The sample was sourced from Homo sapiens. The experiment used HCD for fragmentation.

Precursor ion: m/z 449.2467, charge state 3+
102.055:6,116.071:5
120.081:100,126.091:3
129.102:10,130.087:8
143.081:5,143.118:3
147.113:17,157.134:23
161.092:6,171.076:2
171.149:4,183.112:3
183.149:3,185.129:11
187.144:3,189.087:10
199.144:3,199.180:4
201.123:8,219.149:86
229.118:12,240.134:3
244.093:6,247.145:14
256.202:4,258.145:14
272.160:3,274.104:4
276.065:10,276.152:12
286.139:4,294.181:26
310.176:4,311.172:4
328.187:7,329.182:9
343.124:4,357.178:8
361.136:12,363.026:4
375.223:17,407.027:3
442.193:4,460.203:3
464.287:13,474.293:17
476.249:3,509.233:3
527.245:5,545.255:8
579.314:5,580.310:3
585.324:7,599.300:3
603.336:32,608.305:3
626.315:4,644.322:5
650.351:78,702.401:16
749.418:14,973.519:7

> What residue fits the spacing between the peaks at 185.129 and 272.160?
The residue matching the gap of 87.031 is serine (S), residue mass 87.032.

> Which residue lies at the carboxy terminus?
K = lysine.

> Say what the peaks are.
y1+ (147.113); y2+ (276.152); y3+ (375.223); y4+ (474.293); y5+ (603.336); y6+ (702.401); y9+ (973.519); b2+ (185.129); b3+ (272.160); b6+ (545.255); b7+ (644.322); y1-H2O+ (129.102); y1-NH3+ (130.087); y2-H2O+ (258.145); y5-H2O+ (585.324); b6-H2O+ (527.245); b7-H2O+ (626.315); a2+ (157.134); TGD internal (274.104); VVE-H2O internal (310.176); VVE internal (328.187); STGD internal (361.136); imm. E (102.055)

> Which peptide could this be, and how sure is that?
{"ALSTGDVVEVVEK": "near certain"}

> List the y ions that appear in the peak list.
y1, y2, y3, y4, y5, y6 and y9.

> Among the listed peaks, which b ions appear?
b2, b3, b6 and b7.

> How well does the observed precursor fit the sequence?
Referenced to the computed m/z of 449.2452, the error is +3.4 ppm.